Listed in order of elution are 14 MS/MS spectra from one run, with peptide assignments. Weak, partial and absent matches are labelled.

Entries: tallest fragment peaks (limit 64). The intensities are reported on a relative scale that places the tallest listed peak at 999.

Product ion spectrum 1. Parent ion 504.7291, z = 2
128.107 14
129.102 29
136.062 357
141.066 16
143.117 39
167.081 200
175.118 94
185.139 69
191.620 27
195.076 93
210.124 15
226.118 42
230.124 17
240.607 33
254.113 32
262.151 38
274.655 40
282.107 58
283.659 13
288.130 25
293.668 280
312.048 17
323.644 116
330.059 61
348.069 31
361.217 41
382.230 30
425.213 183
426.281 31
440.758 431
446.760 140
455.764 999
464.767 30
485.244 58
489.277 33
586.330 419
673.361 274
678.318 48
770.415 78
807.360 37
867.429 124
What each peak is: 141.066 (b2-H3PO4) | 175.118 (y1) | 489.277 (y4) | 673.361 (y6) | 770.415 (y7)
Potential peptides:
1. S(+79.97)APPSTNVR - 60%
2. S(+79.97)APSPTNVR - 30%
The peaks leave doubt about the order of one residue pair.

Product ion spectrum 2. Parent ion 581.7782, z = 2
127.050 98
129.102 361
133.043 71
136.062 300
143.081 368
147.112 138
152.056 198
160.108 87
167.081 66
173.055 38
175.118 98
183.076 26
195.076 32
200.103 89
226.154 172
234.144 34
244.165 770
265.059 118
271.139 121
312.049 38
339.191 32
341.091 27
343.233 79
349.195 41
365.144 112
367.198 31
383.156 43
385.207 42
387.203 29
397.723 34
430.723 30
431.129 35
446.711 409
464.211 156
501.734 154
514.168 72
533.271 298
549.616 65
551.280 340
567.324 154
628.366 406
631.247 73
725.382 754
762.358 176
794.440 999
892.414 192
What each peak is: 129.102 (y1-H2O) | 143.081 (b2) | 147.112 (y1) | 200.103 (internal AQ) | 226.154 (y2-H2O) | 244.165 (y2) | 265.059 (internal PS(+79.97)) | 271.139 (b3) | 343.233 (y3) | 349.195 (y7-H3PO4²⁺) | 385.207 (internal PSTV) | 397.723 (y8-H3PO4²⁺) | 446.711 (y8²⁺) | 501.734 (y9-H2O²⁺) | 628.366 (y6) | 794.440 (y8-H3PO4) | 892.414 (y8)
Potential peptides:
1. AAQPS(+79.97)PSTVPK - 99%
Matched intensity: 56%
From protein: Transcriptional regulator ERG (ERG, P11308)
Residues: 272-282

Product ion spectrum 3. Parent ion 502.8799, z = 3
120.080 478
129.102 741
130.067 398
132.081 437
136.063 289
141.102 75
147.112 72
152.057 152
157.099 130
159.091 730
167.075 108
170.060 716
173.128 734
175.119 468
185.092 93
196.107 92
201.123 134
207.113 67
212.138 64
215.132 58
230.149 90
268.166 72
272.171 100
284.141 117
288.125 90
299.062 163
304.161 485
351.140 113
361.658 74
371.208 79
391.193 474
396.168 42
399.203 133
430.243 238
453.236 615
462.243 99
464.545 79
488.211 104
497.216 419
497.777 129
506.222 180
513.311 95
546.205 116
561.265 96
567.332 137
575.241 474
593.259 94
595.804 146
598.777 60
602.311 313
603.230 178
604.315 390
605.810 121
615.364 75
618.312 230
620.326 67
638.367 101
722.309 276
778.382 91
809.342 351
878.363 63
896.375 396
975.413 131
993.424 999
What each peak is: 120.080 (Imm-F) | 157.099 (internal PS-CO) | 159.091 (Imm-W) | 175.119 (y1) | 185.092 (internal PS) | 212.138 (internal TK-H2O) | 230.149 (internal TK) | 288.125 (y5-H3PO4²⁺) | 304.161 (y2) | 361.658 (y6-H3PO4²⁺) | 391.193 (y3) | 399.203 (b3-NH3) | 488.211 (y4-H2O) | 497.216 (y9-H3PO4²⁺) | 506.222 (y4) | 546.205 (y9²⁺) | 561.265 (y10-H3PO4²⁺) | 575.241 (y5-H3PO4) | 722.309 (y6-H3PO4) | 809.342 (y7-H3PO4) | 896.375 (y8-H3PO4) | 993.424 (y9-H3PO4)
Potential peptides:
1. WTKPSSFS(+79.97)DSER - 98%
Matched intensity: 45%
From protein: LEM domain-containing protein 2 (LEMD2, Q8NC56)
Residues: 492-503

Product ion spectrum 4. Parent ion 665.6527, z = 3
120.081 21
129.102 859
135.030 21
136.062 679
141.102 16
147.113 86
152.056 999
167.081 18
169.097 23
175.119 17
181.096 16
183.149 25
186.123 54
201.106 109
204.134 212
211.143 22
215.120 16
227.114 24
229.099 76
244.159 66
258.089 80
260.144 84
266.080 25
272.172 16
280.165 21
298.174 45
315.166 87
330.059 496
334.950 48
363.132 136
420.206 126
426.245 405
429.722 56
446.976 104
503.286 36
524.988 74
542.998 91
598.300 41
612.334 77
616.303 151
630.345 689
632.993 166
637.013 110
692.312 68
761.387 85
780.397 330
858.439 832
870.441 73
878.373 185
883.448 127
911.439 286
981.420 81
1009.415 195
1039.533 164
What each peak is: 129.102 (y1-H2O) | 141.102 (internal PA-CO) | 147.113 (y1) | 169.097 (internal PA) | 183.149 (internal PL-CO) | 186.123 (y2-H2O) | 201.106 (internal PM-CO) | 204.134 (y2) | 211.143 (internal PL) | 227.114 (b2-NH3) | 229.099 (internal PM) | 260.144 (internal MK) | 280.165 (internal PLS-H2O) | 298.174 (internal PLS) | 315.166 (y3-H2O) | 420.206 (y4) | 426.245 (b4-H3PO4) | 429.722 (y8²⁺) | 612.334 (y6-H2O) | 630.345 (y6) | 632.993 (precursor-H3PO4³⁺) | 692.312 (b6) | 761.387 (y7) | 780.397 (b8-H3PO4) | 858.439 (y8) | 878.373 (b8) | 911.439 (b9-H3PO4) | 981.420 (a9) | 1009.415 (b9) | 1039.533 (b10-H3PO4)
Potential peptides:
1. SRLS(+79.97)PAGEMKPMPLSEGK - 95%
Matched intensity: 61%
From protein: Bcl-2-like protein 13 (BCL2L13, Q9BXK5)
Residues: 441-458

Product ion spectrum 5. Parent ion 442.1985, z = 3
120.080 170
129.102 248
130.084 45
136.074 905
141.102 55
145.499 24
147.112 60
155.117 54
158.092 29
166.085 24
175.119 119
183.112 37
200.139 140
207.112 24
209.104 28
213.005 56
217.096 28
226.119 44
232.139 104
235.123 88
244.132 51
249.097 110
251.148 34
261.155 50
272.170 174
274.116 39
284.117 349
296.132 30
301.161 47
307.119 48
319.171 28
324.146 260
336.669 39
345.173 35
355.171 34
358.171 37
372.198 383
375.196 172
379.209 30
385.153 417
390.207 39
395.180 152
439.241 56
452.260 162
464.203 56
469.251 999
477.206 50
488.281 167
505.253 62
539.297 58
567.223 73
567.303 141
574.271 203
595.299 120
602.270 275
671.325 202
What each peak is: 136.074 (Imm-Y) | 158.092 (y1-NH3) | 175.119 (y1) | 209.104 (internal HA) | 232.139 (y2) | 284.117 (y5²⁺) | 301.161 (y3-H3PO4) | 324.146 (b2) | 372.198 (y4-H3PO4) | 395.180 (b3) | 464.203 (b4-H2O) | 469.251 (y5-H3PO4) | 567.223 (y5) | 567.303 (a5) | 595.299 (b5)
Potential peptides:
1. WHASLYPAS(+79.97)GR - 99%
Matched intensity: 50%
From protein: Eukaryotic translation initiation factor 4E transporter (EIF4ENIF1, Q9NRA8)
Residues: 66-76

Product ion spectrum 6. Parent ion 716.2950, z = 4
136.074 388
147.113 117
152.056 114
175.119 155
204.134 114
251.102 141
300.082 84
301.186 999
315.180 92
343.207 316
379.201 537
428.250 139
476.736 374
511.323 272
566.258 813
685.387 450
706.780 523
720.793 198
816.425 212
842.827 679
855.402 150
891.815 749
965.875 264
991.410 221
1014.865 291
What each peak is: 136.074 (Imm-Y) | 147.113 (y1) | 204.134 (y2) | 301.186 (y3) | 511.323 (y5) | 685.387 (y7) | 720.793 (b13-H3PO4²⁺) | 816.425 (y8) | 842.827 (b15-H3PO4²⁺) | 891.815 (b15²⁺) | 991.410 (b9) | 1014.865 (b17-H2O²⁺)
Potential peptides:
1. GRLDSSEMDHS(+79.97)ENEDYTMSSPLPGK - 75%
2. GRLDSS(+79.97)EMDHSENEDYTMSSPLPGK - 5%
3. GRLDS(+79.97)SEMDHSENEDYTMSSPLPGK - 5%
The fragments leave the site open.
From protein: Sister chromatid cohesion protein PDS5 homolog B (PDS5B, Q9NTI5)
Residues: 1172-1196

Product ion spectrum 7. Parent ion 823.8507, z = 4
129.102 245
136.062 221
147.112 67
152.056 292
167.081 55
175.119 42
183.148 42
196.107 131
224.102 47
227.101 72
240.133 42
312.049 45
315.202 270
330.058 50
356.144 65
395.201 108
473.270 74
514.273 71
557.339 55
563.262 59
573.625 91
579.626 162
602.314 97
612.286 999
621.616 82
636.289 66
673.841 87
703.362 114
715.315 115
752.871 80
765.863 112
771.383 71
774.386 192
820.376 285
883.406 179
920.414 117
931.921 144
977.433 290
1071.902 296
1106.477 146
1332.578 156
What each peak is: 129.102 (y1-H2O) | 147.112 (y1) | 315.202 (y3) | 356.144 (internal PEE) | 473.270 (y5) | 602.314 (y6) | 636.289 (b11²⁺) | 703.362 (y7) | 715.315 (y14²⁺) | 771.383 (b15-H3PO4²⁺) | 820.376 (b15²⁺) | 883.406 (b17-H3PO4²⁺) | 920.414 (y9) | 931.921 (b18-H3PO4²⁺) | 977.433 (y10) | 1106.477 (y11) | 1332.578 (y13)
Potential peptides:
1. KSS(+79.97)FNVSDVARPEAAGS(+79.97)PPEEGGC(+57.02)TEGTPAK - 30%
2. KS(+79.97)SFNVSDVARPEAAGS(+79.97)PPEEGGC(+57.02)TEGTPAK - 30%
3. KSSFNVS(+79.97)DVARPEAAGS(+79.97)PPEEGGC(+57.02)TEGTPAK - 30%
The fragments leave the site open.
From protein: Rho GTPase-activating protein 45 (ARHGAP45, Q92619)
Residues: 576-606

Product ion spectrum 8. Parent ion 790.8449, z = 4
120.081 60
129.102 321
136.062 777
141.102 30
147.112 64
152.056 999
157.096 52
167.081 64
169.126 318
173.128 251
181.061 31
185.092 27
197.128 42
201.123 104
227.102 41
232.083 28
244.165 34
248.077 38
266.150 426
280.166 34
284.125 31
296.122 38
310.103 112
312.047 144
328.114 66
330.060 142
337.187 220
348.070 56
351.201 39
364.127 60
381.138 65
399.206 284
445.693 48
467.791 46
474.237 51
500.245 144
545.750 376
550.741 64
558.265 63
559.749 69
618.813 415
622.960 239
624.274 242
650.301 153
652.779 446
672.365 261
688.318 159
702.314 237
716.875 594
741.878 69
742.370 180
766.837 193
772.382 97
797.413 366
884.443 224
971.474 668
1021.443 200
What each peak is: 129.102 (y1-H2O) | 147.112 (y1) | 157.096 (internal GV) | 167.081 (internal SP-H2O) | 173.128 (a2) | 185.092 (internal SP) | 197.128 (internal PV) | 201.123 (b2) | 227.102 (internal PE) | 284.125 (internal PEG) | 364.127 (internal PVS(+79.97)) | 500.245 (y4) | 558.265 (b5) | 559.749 (b11-H3PO4²⁺) | 618.813 (y12-H3PO4²⁺) | 624.274 (b12-H3PO4²⁺) | 652.779 (b13-H3PO4²⁺) | 702.314 (b7) | 716.875 (y14-H3PO4²⁺) | 766.837 (b15-H3PO4²⁺) | 797.413 (y7) | 884.443 (y8) | 971.474 (y9) | 1021.443 (b10-H3PO4)
Potential peptides:
1. SLGYHGSSYS(+79.97)PEGVEPVS(+79.97)PVSSPSLTHDK - 50%
2. SLGYHGS(+79.97)SYSPEGVEPVS(+79.97)PVSSPSLTHDK - 25%
3. SLGYHGSS(+79.97)YSPEGVEPVS(+79.97)PVSSPSLTHDK - 20%
The fragments leave the site open.
From protein: Nuclear receptor corepressor 2 (NCOR2, Q9Y618)
Residues: 2037-2065

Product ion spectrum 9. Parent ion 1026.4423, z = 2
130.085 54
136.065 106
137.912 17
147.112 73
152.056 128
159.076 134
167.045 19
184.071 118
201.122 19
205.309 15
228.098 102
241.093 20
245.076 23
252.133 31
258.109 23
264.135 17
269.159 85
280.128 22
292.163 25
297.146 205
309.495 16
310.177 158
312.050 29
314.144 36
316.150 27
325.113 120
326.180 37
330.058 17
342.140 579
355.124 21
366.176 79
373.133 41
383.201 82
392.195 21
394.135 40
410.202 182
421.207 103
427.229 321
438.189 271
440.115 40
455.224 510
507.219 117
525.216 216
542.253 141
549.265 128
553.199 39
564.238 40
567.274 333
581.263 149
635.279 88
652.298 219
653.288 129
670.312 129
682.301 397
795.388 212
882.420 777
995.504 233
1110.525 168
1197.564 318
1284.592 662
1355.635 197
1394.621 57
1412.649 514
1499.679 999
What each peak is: 130.085 (y1-NH3) | 147.112 (y1) | 159.076 (b2) | 201.122 (internal IS) | 228.098 (b3-H3PO4) | 245.076 (internal DE) | 258.109 (internal EQ) | 292.163 (y2-H2O) | 310.177 (y2) | 316.150 (internal SDI) | 342.140 (b4-H3PO4) | 355.124 (internal DEQ-H2O) | 373.133 (internal DEQ) | 421.207 (y3-NH3) | 440.115 (b4) | 455.224 (b5-H3PO4) | 542.253 (b6-H3PO4) | 549.265 (y4-H2O) | 553.199 (b5) | 567.274 (y4) | 670.312 (b8-H3PO4) | 682.301 (y5) | 795.388 (y6) | 882.420 (y7) | 995.504 (y8) | 1110.525 (y9) | 1197.564 (y10) | 1284.592 (y11) | 1355.635 (y12) | 1394.621 (y13-H2O) | 1412.649 (y13) | 1499.679 (y14)
Potential peptides:
1. TGS(+79.97)NISGASSDISLDEQYK - 95%
Matched intensity: 71%
From protein: Oxysterol-binding protein 1 (OSBP, P22059)
Residues: 377-395

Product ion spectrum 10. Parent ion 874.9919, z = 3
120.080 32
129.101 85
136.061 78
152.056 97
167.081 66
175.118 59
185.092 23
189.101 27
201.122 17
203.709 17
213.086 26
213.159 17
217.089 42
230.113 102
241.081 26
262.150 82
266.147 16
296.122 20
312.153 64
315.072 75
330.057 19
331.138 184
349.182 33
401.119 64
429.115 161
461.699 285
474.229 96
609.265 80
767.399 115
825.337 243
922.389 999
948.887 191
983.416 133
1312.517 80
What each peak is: 120.080 (Imm-F) | 167.081 (internal PS-H2O) | 175.118 (y1) | 185.092 (internal PS) | 262.150 (y2) | 315.072 (b2) | 331.138 (b3-H3PO4) | 349.182 (y3) | 401.119 (a3) | 429.115 (b3) | 461.699 (y8²⁺) | 609.265 (y5) | 825.337 (y7) | 922.389 (y8) | 983.416 (y18-H3PO4²⁺) | 1312.517 (y12)
Potential peptides:
1. S(+79.97)FNMPS(+79.97)LDKMDGSMPSEMESSR - 75%
2. S(+79.97)FNMPSLDKMDGS(+79.97)MPSEMESSR - 15%
The fragments leave the site open.

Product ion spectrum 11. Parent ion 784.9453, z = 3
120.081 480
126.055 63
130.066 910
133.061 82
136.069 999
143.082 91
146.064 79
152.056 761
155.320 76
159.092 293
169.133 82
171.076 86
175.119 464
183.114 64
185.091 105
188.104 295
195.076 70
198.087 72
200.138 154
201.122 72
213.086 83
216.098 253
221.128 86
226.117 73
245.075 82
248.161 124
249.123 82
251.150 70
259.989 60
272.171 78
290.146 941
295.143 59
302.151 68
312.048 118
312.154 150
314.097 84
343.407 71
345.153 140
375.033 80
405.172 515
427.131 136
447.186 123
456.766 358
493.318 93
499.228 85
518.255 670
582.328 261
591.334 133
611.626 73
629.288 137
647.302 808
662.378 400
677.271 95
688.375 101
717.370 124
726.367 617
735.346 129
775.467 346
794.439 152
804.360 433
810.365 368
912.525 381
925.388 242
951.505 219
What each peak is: 120.081 (Imm-F) | 159.092 (Imm-W) | 175.119 (y1) | 188.104 (a2) | 198.087 (b2-H2O) | 216.098 (b2) | 290.146 (y2) | 345.153 (b3-H2O) | 405.172 (y3) | 447.186 (b4-NH3) | 518.255 (y4) | 629.288 (y5-H2O) | 647.302 (y5) | 810.365 (y6) | 925.388 (y7)
Potential peptides:
1. NTFTAWS(+79.97)DEES(+79.97)DYEIDDR - 80%
2. NTFT(+79.97)AWSDEES(+79.97)DYEIDDR - 5%
The fragments leave the site open.
From protein: La-related protein 1 (LARP1, Q6PKG0)
Residues: 621-638

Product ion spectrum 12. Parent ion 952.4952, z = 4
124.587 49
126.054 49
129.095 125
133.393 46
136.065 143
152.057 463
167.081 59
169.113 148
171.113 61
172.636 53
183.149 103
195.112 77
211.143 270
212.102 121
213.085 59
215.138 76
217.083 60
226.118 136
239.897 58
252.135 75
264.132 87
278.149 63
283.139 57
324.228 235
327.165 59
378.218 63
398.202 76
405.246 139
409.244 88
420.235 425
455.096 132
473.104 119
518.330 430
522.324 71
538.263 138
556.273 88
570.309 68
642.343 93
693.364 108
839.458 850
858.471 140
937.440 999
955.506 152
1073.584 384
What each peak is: 183.149 (internal PL-CO) | 195.112 (internal PP) | 211.143 (internal PL) | 212.102 (internal GGP) | 213.085 (internal PD) | 226.118 (internal QP) | 283.139 (internal GGPA) | 324.228 (internal PLL) | 327.165 (b4) | 398.202 (internal PATQ) | 405.246 (internal PPPL) | 409.244 (internal PTPL) | 420.235 (y9-H3PO4²⁺) | 518.330 (internal PPPLL) | 538.263 (b6-H2O) | 556.273 (b6) | 839.458 (y9-H3PO4) | 937.440 (y9) | 1073.584 (b11)
Potential peptides:
1. ASPATQPPPLLPPSATGPDATVGGPAPTPLLPPSATAS(+79.97)VK - 35%
2. ASPATQPPPLLPPSATGPDATVGGPAPTPLLPPSAT(+79.97)ASVK - 10%
3. ASPATQPPPLLPPSATGPDATVGGPAPTPLLPPS(+79.97)ATASVK - 10%
The fragments leave the site open.

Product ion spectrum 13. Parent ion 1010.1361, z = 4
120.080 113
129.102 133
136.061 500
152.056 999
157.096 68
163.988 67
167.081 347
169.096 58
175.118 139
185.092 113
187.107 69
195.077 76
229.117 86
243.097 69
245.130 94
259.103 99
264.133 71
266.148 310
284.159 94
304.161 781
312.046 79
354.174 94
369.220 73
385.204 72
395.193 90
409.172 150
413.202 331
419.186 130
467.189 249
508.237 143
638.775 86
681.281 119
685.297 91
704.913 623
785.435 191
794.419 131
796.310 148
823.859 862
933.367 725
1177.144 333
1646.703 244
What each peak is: 120.080 (Imm-F) | 157.096 (internal PS-CO) | 167.081 (internal PS-H2O) | 175.118 (y1) | 185.092 (internal PS) | 229.117 (internal VE) | 243.097 (b2) | 245.130 (internal ML) | 304.161 (y2) | 409.172 (b4-H3PO4) | 419.186 (y3) | 467.189 (y7²⁺) | 508.237 (b5-H3PO4) | 638.775 (y10²⁺) | 681.281 (y5) | 796.310 (y6) | 823.859 (y14²⁺) | 933.367 (y7) | 1646.703 (y14)
Potential peptides:
1. (+42.01)-AEPS(+79.97)VESSS(+79.97)PGGSATSDDHEFDPSADMLVHDFDDER - 25%
2. (+42.01)-AEPSVESSS(+79.97)PGGSATS(+79.97)DDHEFDPSADMLVHDFDDER - 5%
3. (+42.01)-AEPSVESSS(+79.97)PGGS(+79.97)ATSDDHEFDPSADMLVHDFDDER - 5%
4. (+42.01)-AEPSVESS(+79.97)S(+79.97)PGGSATSDDHEFDPSADMLVHDFDDER - 5%
The fragments leave the site open.

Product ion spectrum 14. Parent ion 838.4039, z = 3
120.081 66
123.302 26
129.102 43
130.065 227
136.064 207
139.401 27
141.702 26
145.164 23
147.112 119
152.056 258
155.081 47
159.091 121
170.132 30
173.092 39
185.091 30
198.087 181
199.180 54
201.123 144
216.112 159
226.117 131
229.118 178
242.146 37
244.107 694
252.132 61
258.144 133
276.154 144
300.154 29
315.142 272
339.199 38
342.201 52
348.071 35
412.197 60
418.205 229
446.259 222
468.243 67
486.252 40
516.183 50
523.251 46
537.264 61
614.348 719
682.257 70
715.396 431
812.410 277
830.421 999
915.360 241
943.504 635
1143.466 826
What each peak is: 129.102 (y1-H2O) | 147.112 (y1) | 155.081 (internal PG) | 159.091 (Imm-W) | 185.091 (internal PS) | 201.123 (internal LD-CO) | 216.112 (a2) | 226.117 (internal PAG) | 229.118 (internal LD) | 242.146 (internal GAL) | 244.107 (b2) | 252.132 (internal PPG) | 258.144 (y2-H2O) | 276.154 (y2) | 300.154 (internal ALD) | 315.142 (b3) | 339.199 (internal PAGL) | 342.201 (internal LDL) | 412.197 (b4) | 446.259 (y4) | 468.243 (internal PAGLE) | 516.183 (internal PPGPS(+79.97)) | 614.348 (y6) | 715.396 (y7) | 812.410 (y8-H2O) | 830.421 (y8) | 943.504 (y9)
Potential peptides:
1. GWAPPGPS(+79.97)PSSGALDLLDTPAGLEK - 65%
2. GWAPPGPSPS(+79.97)SGALDLLDTPAGLEK - 10%
3. GWAPPGPSPSS(+79.97)GALDLLDTPAGLEK - 10%
The fragments leave the site open.
From protein: Zinc finger MYM-type protein 3 (ZMYM3, Q14202)
Residues: 44-68

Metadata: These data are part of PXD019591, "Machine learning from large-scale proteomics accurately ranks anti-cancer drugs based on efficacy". The material is from Homo sapiens. Proteomic and phosphoproteomic profiling of a panel of AML, esophageal and hepatocellular carcinoma cell lines, each grown in three independent cultures, to train a machine learning model that ranks anti-cancer drugs by efficacy. Runs are basal profiles without drug treatment. Sample details: material: cancer cell line. Cleaved with trypsin. Tandem mass spectra were obtained on Q Exactive Plus.